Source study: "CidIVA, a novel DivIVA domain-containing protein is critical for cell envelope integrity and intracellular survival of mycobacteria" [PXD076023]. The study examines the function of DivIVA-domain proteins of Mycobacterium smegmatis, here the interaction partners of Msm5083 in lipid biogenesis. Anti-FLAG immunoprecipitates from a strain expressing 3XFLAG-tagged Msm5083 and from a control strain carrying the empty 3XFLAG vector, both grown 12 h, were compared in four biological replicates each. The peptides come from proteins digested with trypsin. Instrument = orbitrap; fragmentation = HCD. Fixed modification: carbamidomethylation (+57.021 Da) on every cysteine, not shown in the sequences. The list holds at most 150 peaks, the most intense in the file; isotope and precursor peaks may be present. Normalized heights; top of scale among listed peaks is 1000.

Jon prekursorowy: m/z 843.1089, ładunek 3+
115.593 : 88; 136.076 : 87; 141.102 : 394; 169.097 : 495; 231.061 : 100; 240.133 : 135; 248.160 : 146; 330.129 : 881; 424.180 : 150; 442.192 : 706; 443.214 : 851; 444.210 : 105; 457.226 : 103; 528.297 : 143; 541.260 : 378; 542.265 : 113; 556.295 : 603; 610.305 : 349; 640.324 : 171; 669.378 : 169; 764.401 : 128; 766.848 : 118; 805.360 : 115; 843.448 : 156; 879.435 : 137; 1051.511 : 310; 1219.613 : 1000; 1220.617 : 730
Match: DDVLLLPAASDVVPATADTSSQLTK
Confidence: strong
Runners-up: n/a
Error: -0.6 ppm; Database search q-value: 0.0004; Neutral mass: 2526.305 Da; Order taken from the database: P7-V13, P14-A15, T16-A17, T19-L23, T24-K25
Fragment annotation: int. PA-CO 141.102, int. PA 169.097, b2 231.061, int. PAA 240.133, y2 248.160, b3 330.129, int. PAASD 442.192, b4 443.214, a5 528.297, int. PAASDV 541.260, int. PAASDV 13C 542.265, b5 556.295, y12 2+ 610.305, b6 669.378, y7 764.401, y8 879.435, y10 1051.511, y12 1219.613, y12 13C 1220.617